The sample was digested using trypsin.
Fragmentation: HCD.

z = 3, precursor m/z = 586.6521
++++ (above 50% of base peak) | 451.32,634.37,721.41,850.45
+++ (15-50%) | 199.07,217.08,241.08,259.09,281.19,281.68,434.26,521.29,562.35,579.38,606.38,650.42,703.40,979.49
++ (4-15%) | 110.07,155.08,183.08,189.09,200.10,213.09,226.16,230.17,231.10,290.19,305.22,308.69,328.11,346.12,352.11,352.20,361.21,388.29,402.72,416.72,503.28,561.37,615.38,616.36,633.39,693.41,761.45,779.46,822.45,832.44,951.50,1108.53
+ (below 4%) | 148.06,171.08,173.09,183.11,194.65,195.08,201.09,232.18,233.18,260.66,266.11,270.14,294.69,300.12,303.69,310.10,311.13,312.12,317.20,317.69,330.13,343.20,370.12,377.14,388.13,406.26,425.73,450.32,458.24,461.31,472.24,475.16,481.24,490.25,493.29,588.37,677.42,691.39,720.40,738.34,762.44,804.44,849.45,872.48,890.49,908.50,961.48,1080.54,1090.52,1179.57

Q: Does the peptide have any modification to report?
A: Yes. Reportable: a TMTpro tag on the N-terminus and a TMTpro tag on K10.

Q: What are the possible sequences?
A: [TMTpro]-ESLSEEEAQK[TMTpro]
Certainty: secure, 99%
Close rivals: none in contention

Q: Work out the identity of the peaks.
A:
- y1, 451.32
- y1^2+, 226.16
- y2, 579.38
- y2^2+, 290.19
- y3, 650.42
- y4, 779.46
- y5, 908.50
- b1, 434.26
- b2, 521.29
- b3, 634.37
- b4, 721.41
- b5, 850.45
- b6, 979.49
- b7, 1108.53
- b8, 1179.57
- y2-H2O, 561.37
- y2-NH3, 562.35
- y2-NH3^2+, 281.68
- y3-NH3, 633.39
- y3-NH3^2+, 317.20
- y4-H2O, 761.45
- y4-NH3, 762.44
- y5-H2O, 890.49
- b2-H2O, 503.28
- b3-H2O, 616.36
- b4-H2O, 703.40
- b5-H2O, 832.44
- b6-H2O, 961.48
- b7-H2O, 1090.52
- a1, 406.26
- a2, 493.29
- a3, 606.38
- a4, 693.41
- a5, 822.45
- a6, 951.50
- a7, 1080.54
- int EA-CO, 173.09
- int EA-H2O, 183.08
- int SE-CO, 189.09
- int SE-H2O, 199.07
- int AQ, 200.10
- int EA, 201.09
- int SE, 217.08
- int EE-CO, 231.10
- int EE-H2O, 241.08
- int EE, 259.09
- int EEA-H2O, 312.12
- int SEE-H2O, 328.11
- int EEA, 330.13
- int SEE, 346.12
- int EEE-H2O, 370.12
- int EEE, 388.13
- int SEEE, 475.16
- cleaved tag, 305.22

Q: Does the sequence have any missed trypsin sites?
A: Zero missed sites.